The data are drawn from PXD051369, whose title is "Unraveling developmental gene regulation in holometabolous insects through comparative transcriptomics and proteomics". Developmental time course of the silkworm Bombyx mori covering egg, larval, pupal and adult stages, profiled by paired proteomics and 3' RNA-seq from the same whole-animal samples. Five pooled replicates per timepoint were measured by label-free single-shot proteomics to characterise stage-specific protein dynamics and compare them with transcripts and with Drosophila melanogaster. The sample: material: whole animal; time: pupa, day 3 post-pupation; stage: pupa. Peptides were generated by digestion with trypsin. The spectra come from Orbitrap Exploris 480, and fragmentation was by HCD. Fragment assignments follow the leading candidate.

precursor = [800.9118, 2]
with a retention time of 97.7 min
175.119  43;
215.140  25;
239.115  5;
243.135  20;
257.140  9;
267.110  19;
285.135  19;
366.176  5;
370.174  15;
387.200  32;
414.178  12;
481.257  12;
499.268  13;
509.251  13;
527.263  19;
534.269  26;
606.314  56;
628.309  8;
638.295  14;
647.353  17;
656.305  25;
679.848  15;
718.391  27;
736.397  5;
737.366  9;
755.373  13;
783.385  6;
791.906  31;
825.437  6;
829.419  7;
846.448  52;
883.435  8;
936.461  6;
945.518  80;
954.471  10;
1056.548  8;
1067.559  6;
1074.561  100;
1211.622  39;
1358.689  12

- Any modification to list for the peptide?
  No, none.

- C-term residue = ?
  That is arginine (R).

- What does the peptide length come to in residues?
  Peptide length = 13 residues.

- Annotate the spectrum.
  175.119: y1 +R; 387.200: y3 +PD; 534.269: y4 +F; 647.353: y5 +L; 718.391: y6 +A; 846.448: y7 +Q; 945.518: y8 +V; 1074.561: y9 +E; 1211.622: y10 +H; 606.314: y10++; 1358.689: y11 +F; 679.848: y11++; 736.397: y12++ +L; 243.135: b2 +EL; 527.263: b4 +FH; 656.305: b5 +E; 755.373: b6 +V; 883.435: b7 +Q; 954.471: b8 +A; 1067.559: b9 +L; 370.174: y3-NH3; 829.419: y7-NH3; 1056.548: y9-H2O; 509.251: b4-H2O; 638.295: b5-H2O; 737.366: b6-H2O; 936.461: b8-H2O; 215.140: a2; 499.268: a4; 628.309: a5; 791.906: precursor-H2O++; 239.115: int(HE-CO); 257.140: int(FH-CO); 267.110: int(HE); 285.135: int(FH); 366.176: int(HEV); 414.178: int(FHE)

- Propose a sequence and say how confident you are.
  * ELFHEVQALFPDR: confident